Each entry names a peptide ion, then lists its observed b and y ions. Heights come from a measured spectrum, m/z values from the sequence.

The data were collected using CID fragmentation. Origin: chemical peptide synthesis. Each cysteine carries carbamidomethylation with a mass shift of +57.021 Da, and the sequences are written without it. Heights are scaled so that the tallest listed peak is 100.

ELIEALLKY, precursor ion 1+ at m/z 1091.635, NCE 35
310.1761 <2> "y2"
356.2180 <9> "b3"
423.2602 <4> "y3"
485.2606 <3> "b4"
536.3442 <6> "y4"
556.2977 <39> "b5"
607.3813 <10> "y5"
669.3818 <100> "b6"
736.4240 <7> "y6"
782.4658 <53> "b7"
849.5081 <3> "y7"
910.5608 <52> "b8"
962.5921 <3> "y8"

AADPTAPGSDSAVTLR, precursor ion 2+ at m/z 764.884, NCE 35
258.1085 <1> "b3"
288.2030 <1> "y2"
355.1612 <1> "b4"
389.2507 <3> "y3"
453.2380 <1> "y9^2"
456.2089 <3> "b5"
488.3191 <1> "y4"
501.7644 <1> "y10^2"
527.2460 <47> "b6"
537.2829 <1> "y11^2"
559.3562 <1> "y5"
587.8068 <1> "y12^2"
624.2988 <1> "b7"
636.3331 <45> "y13^2"
646.3882 <2> "y6"
681.3203 <1> "b8"
693.8466 <11> "y14^2"
729.3652 <1> "y15^2"
761.4152 <1> "y7"
848.4472 <1> "y8"
883.3792 <1> "b10"
905.4687 <2> "y9"
970.4113 <1> "b11"
1002.5214 <100> "y10"
1041.4484 <1> "b12"
1073.5586 <6> "y11"
1140.5167 <3> "b13"
1174.6062 <1> "y12"
1241.5645 <1> "b14"
1271.6591 <1> "y13"
1354.6486 <1> "b15"
1386.6859 <1> "y14"

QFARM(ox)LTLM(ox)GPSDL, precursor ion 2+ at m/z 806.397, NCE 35
247.1288 <1> "y2"
276.1343 <1> "b2"
334.1609 <1> "y3"
347.1714 <1> "b3"
431.2137 <11> "y4"
488.2351 <44> "y5"
489.2655 <9> "b8^2"
503.2725 <3> "b4"
591.2939 <2> "b10^2"
633.3151 <8> "y11^2"
635.2705 <52> "y6"
639.8203 <4> "b11^2"
650.3079 <3> "b5"
668.8336 <5> "y12^2"
683.3363 <20> "b12^2"
740.8498 <100> "b13^2"
742.3678 <10> "y13^2"
748.3546 <30> "y7"
763.3920 <25> "b6"
849.4022 <22> "y8"
864.4396 <23> "b7"
962.4863 <4> "y9"
977.5237 <51> "b8"
1109.5217 <4> "y10"
1124.5591 <57> "b9"
1181.5806 <12> "b10"
1265.6228 <4> "y11"
1278.6333 <1> "b11"
1336.6599 <4> "y12"
1365.6654 <13> "b12"
1480.6923 <1> "b13"
1483.7284 <1> "y13"

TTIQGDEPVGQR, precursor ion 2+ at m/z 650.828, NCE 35
203.1026 <4> "b2"
303.1775 <2> "y2"
316.1867 <4> "b3"
343.1850 <1> "y6^2"
360.1990 <29> "y3"
400.6985 <1> "y7^2"
429.2092 <1> "y8^2"
444.2453 <17> "b4"
459.2674 <2> "y4"
493.2385 <28> "y9^2"
501.2667 <3> "b5"
549.7805 <87> "y10^2"
556.3202 <65> "y5"
600.3044 <4> "y11^2"
616.2937 <14> "b6"
685.3628 <27> "y6"
745.3363 <17> "b7"
800.3897 <17> "y7"
842.3890 <1> "b8"
857.4112 <100> "y8"
941.4575 <14> "b9"
985.4697 <43> "y9"
998.4789 <2> "b10"
1098.5538 <8> "y10"
1126.5375 <7> "b11"
1199.6014 <1> "y11"

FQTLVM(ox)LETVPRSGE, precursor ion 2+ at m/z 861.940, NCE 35
276.1343 <1> "b2"
292.1139 <1> "y3"
373.1956 <1> "y7^2"
377.1819 <1> "b3"
448.2150 <2> "y4"
490.2660 <1> "b4"
494.2589 <1> "y9^2"
545.2678 <100> "y5"
567.7766 <1> "y10^2"
589.3344 <2> "b5"
617.3108 <1> "y11^2"
644.3362 <12> "y6"
716.3868 <2> "b12^2"
724.3767 <1> "y13^2"
736.3698 <2> "b6"
745.3839 <14> "y7"
759.9029 <2> "b13^2"
788.4060 <3> "y14^2"
788.4136 <3> "b14^2"
849.4539 <1> "b7"
874.4265 <8> "y8"
978.4965 <5> "b8"
987.5106 <7> "y9"
1079.5442 <6> "b9"
1134.5459 <15> "y10"
1178.6125 <25> "b10"
1233.6144 <7> "y11"
1275.6653 <1> "b11"
1346.6985 <3> "y12"
1431.7665 <1> "b12"
1447.7461 <5> "y13"
1518.7985 <1> "b13"

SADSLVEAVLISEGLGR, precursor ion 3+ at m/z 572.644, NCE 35
173.1159 <1> "y3^2"
175.1190 <4> "y1"
232.1404 <39> "y2"
266.1479 <1> "y5^2"
274.1034 <8> "b3"
309.6639 <7> "y6^2"
345.2245 <20> "y3"
361.1354 <2> "b4"
366.2060 <13> "y7^2"
402.2459 <100> "y4"
422.7480 <14> "y8^2"
472.2822 <5> "y9^2"
474.2195 <18> "b5"
507.8008 <8> "y10^2"
531.2885 <53> "y5"
572.3220 <1> "y11^2"
573.2878 <1> "b6"
618.3206 <86> "y6"
678.3983 <3> "y13^2"
702.3304 <17> "b7"
731.4046 <51> "y7"
773.3676 <19> "b8"
779.4278 <22> "y15^2"
844.4887 <15> "y8"
872.4360 <43> "b9"
943.5571 <3> "y9"
985.5201 <40> "b10"
1014.5942 <2> "y10"
1098.6041 <29> "b11"
1143.6368 <1> "y11"
1185.6361 <2> "b12"
1314.6787 <1> "b13"
1371.7002 <12> "b14"
1442.8213 <1> "y14"

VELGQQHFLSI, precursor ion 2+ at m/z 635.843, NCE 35
219.1339 <24> "y2"
229.1183 <17> "b2"
332.2180 <3> "y3"
342.2024 <6> "b3"
396.7036 <1> "b7^2"
399.2238 <1> "b4"
436.7349 <1> "y7^2"
465.2456 <1> "y8^2"
470.2378 <4> "b8^2"
479.2864 <5> "y4"
521.7877 <67> "y9^2"
526.7798 <28> "b9^2"
527.2824 <28> "b5"
570.2958 <59> "b10^2"
586.3090 <5> "y10^2"
616.3453 <11> "y5"
655.3409 <4> "b6"
744.4039 <8> "y6"
792.3999 <8> "b7"
872.4625 <5> "y7"
929.4839 <35> "y8"
939.4683 <14> "b8"
1042.5680 <43> "y9"
1052.5524 <100> "b9"
1139.5844 <5> "b10"
1171.6106 <1> "y10"

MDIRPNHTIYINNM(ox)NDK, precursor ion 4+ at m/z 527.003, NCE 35
247.0747 <4> "b2"
262.1127 <7> "y4^2"
262.1397 <7> "y2"
307.1600 <1> "b5^2"
319.1341 <14> "y5^2"
322.4922 <1> "b8^3"
360.1588 <13> "b3"
360.1869 <13> "b9^3"
364.1814 <1> "b6^2"
376.1556 <36> "y6^2"
376.1827 <36> "y3"
414.5414 <17> "b10^3"
432.6976 <6> "y7^2"
432.7109 <6> "b7^2"
452.2361 <22> "b11^3"
460.2188 <4> "y11^3"
483.2347 <14> "b8^2"
490.2504 <24> "b12^3"
498.2332 <8> "y12^3"
514.2293 <69> "y8^2"
523.2181 <1> "y4"
528.2646 <1> "b13^3"
539.7767 <16> "b9^2"
570.7713 <2> "y9^2"
582.6178 <2> "y14^3"
613.3126 <3> "b5"
615.2908 <16> "b15^3"
620.3124 <15> "y15^3"
621.2952 <100> "y10^2"
621.3084 <100> "b10^2"
637.2610 <29> "y5"
653.6331 <19> "b16^3"
658.6548 <11> "y16^3"
677.8505 <51> "b11^2"
689.8246 <3> "y11^2"
727.3556 <1> "b6"
734.8719 <42> "b12^2"
751.3040 <16> "y6"
791.8934 <10> "b13^2"
795.3725 <1> "y13^2"
864.3880 <1> "y7"
864.4145 <1> "b7"
865.4111 <1> "b14^2"
873.4230 <1> "y14^2"
929.9651 <1> "y15^2"
965.4622 <1> "b8"
979.9460 <1> "b16^2"
1027.4513 <1> "y8"
1078.5463 <1> "b9"
1140.5354 <1> "y9"

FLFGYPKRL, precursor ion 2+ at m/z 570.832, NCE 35
257.1790 <1> "y4^2"
261.1598 <15> "b2"
288.2030 <3> "y2"
338.7107 <4> "y5^2"
367.2214 <4> "y6^2"
408.2282 <2> "b3"
416.2980 <1> "y3"
427.2340 <1> "b7^2"
440.7556 <100> "y7^2"
465.2496 <2> "b4"
497.2976 <12> "y8^2"
505.2845 <6> "b8^2"
513.3508 <52> "y4"
628.3130 <4> "b5"
676.4141 <12> "y5"
725.3657 <1> "b6"
733.4355 <40> "y6"
853.4607 <1> "b7"
880.5040 <44> "y7"
993.5880 <1> "y8"
1009.5618 <1> "b8"

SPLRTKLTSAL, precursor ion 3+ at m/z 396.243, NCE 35
132.1019 <6> "y1"
185.0921 <1> "b2"
203.1390 <1> "y2"
278.1661 <1> "b5^2"
290.1711 <1> "y3"
298.1761 <1> "b3"
316.7025 <1> "y6^2"
342.2136 <1> "b6^2"
367.2263 <4> "y7^2"
391.2187 <1> "y4"
398.7556 <1> "b7^2"
445.2769 <1> "y8^2"
449.2794 <3> "b8^2"
454.2773 <1> "b4"
492.7955 <6> "b9^2"
501.8189 <4> "y9^2"
504.3028 <1> "y5"
528.3140 <100> "b10^2"
550.3453 <2> "y10^2"
555.3250 <1> "b5"
632.3978 <1> "y6"
683.4199 <1> "b6"
733.4454 <1> "y7"
796.5040 <1> "b7"
889.5466 <1> "y8"
897.5516 <1> "b8"
1099.6833 <1> "y10"

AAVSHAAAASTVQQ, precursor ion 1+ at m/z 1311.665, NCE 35
466.2408 <4> "b5"
537.2780 <15> "b6"
562.2831 <4> "y5"
608.3151 <23> "b7"
633.3203 <3> "y6"
679.3522 <48> "b8"
704.3574 <2> "y7"
750.3893 <73> "b9"
775.3945 <4> "y8"
837.4213 <29> "b10"
846.4316 <6> "y9"
938.4690 <15> "b11"
983.4905 <10> "y10"
1037.5375 <64> "b12"
1070.5225 <11> "y11"
1165.5961 <100> "b13"
1169.5909 <5> "y12"
1240.6281 <2> "y13"

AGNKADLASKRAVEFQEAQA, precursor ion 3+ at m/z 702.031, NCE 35
218.1135 <2> "y2"
243.1088 <1> "b3"
279.1375 <1> "b6^2"
289.1506 <1> "y3"
371.1981 <2> "b8^2"
371.2037 <2> "b4"
418.1932 <1> "y4"
442.2408 <1> "b5"
478.7616 <1> "b10^2"
546.2518 <1> "y5"
556.8122 <2> "b11^2"
557.2678 <7> "b6"
592.3307 <8> "b12^2"
641.8649 <14> "b13^2"
670.3519 <10> "b7"
682.3519 <4> "y12^2"
693.3203 <9> "y6"
706.3862 <3> "b14^2"
741.3890 <5> "b8"
774.4125 <9> "y14^2"
779.9205 <12> "b15^2"
822.3629 <2> "y7"
828.4210 <3> "b9"
843.9497 <31> "b16^2"
867.4445 <9> "y16^2"
908.4710 <40> "b17^2"
921.4312 <2> "y8"
931.4919 <4> "y17^2"
943.9896 <100> "b18^2"
956.5160 <1> "b10"
988.5134 <1> "y18^2"
992.4683 <1> "y9"
1112.6171 <1> "b11"
1148.5695 <1> "y10"
1183.6542 <1> "b12"
1276.6644 <1> "y11"
1282.7227 <1> "b13"
1363.6964 <1> "y12"
1411.7653 <1> "b14"

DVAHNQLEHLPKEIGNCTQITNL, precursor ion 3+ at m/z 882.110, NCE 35
246.1448 <1> "y2"
269.1244 <1> "b5^2"
286.1397 <1> "b3"
333.1537 <1> "b6^2"
347.1925 <5> "y3"
423.1987 <2> "b4"
454.2170 <1> "b8^2"
460.2766 <4> "y4"
522.7465 <7> "b9^2"
537.2416 <2> "b5"
579.2885 <18> "b10^2"
588.3351 <2> "y5"
627.8149 <2> "b11^2"
665.3002 <3> "b6"
689.3828 <3> "y6"
691.8624 <6> "b12^2"
695.8534 <2> "y12^2"
744.3798 <8> "y13^2"
756.3837 <9> "b13^2"
778.3842 <5> "b7"
800.9218 <36> "y14^2"
812.9257 <15> "b14^2"
841.4365 <14> "b15^2"
869.4512 <4> "y15^2"
898.4579 <8> "b16^2"
907.4268 <7> "b8"
933.9725 <2> "y16^2"
963.4564 <7> "y8"
978.4733 <9> "b17^2"
990.5146 <1> "y17^2"
1020.4778 <9> "y9"
1028.9971 <15> "b18^2"
1044.4857 <6> "b9"
1054.5438 <2> "y18^2"
1093.0264 <64> "b19^2"
1111.5653 <13> "y19^2"
1133.5619 <5> "y10"
1149.5684 <100> "b20^2"
1157.5698 <14> "b10"
1180.0948 <2> "y20^2"
1200.0923 <39> "b21^2"
1215.6134 <4> "y21^2"
1254.6226 <2> "b11"
1257.1138 <4> "b22^2"
1262.6045 <1> "y11"
1382.7175 <1> "b12"
1390.6995 <1> "y12"
1487.7522 <3> "y13"
1600.8363 <1> "y14"
1624.8442 <1> "b14"